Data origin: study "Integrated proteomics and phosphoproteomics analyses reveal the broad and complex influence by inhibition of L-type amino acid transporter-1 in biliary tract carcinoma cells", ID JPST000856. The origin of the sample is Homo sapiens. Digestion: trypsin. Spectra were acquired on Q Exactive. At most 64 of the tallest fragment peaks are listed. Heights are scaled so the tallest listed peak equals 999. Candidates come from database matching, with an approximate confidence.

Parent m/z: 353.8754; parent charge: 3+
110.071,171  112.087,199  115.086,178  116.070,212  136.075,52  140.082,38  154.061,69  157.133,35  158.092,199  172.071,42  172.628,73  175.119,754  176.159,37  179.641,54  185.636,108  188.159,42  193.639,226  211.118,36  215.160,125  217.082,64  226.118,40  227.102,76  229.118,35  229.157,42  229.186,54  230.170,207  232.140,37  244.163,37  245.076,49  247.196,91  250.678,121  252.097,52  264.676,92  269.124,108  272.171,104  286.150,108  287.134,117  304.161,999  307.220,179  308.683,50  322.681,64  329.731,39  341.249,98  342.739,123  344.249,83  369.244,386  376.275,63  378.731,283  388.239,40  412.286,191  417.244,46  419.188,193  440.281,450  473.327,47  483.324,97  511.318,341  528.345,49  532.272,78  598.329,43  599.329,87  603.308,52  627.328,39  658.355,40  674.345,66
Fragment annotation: y2 = 304.161 | y1 = 175.119 | b2-NH3 = 440.281 | b3-NH3 = 511.318 | b5^2 = 378.731 | b1^2 = 193.639 | whole tag = 230.170 | imm. R-NH3 = 112.087 | y1-NH3 = 158.092 | y3 = 419.188 | y2-NH3 = 287.134 | y2-H2O = 286.150 | b3^2 = 264.676 | y4 = 532.272 | y6 = 674.345 | internal DE-CO = 217.082 | y5 = 603.308 | internal DE = 245.076 | b3 = 528.345 | b2^2 = 229.157 | internal LD = 229.118
Shortlist: {"[TMT6plex]-RAALDER": 0.99}
Modifications: a TMT 6/10/11-plex tag on the N-terminus
Precursor mass error: +0.8 ppm
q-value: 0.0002
Neutral mass: 1058.604 Da
Order taken from the database: none